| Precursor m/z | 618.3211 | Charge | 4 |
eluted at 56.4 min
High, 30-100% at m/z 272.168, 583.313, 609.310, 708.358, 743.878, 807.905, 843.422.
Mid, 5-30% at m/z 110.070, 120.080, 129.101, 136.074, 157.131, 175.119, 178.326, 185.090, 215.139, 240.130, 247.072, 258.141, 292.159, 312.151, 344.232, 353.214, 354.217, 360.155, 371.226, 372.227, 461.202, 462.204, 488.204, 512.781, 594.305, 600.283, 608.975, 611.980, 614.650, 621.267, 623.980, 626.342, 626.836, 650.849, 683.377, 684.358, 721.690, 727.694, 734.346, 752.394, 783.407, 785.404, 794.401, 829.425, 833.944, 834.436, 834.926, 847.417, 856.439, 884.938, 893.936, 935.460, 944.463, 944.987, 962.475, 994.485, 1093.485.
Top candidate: SREDLGRPIYLDAQATTPVDPR
Match confidence: 99%
Theoretical neutral mass: 2469.2612 Da; Precursor mass error: -2.4 ppm; Matched intensity: 49%; Cleavages seen: 11 of 21; From protein: cysteine desulfurase (FGENESH: predicted gene_4.213, A0A0K3CHA4); Position in protein: 118-139; Observed mass: 2469.255 Da
Peak labels: immonium Y at 136.074, y(1) at 175.119, y(2) at 272.168, y(5)^2 at 292.159, int. PVD at 312.151, b(4) at 488.204, y(5) at 583.313, b(10)^2 at 594.305, b(11)^2 at 650.849, y(6) at 684.358, b(12)^2 at 708.358, b(13)^2 at 743.878, y(7) at 785.404, b(14)^2 at 807.905, b(15)^2 at 843.422, y(8) at 856.439, b(16)-H2O^2 at 884.938, b(17)-H2O^2 at 935.460, b(17)^2 at 944.463

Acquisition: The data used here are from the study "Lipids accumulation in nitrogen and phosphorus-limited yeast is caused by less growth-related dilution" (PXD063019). Species in the dataset: Yarrowia lipolytica and Rhodotorula toruloides. Experimental condition: strain: IFO0880; material: cells; method: label-free data-dependent acquisition, Orbitrap Fusion Lumos. Proteins were subjected to digestion with trypsin. Fragmentation by HCD.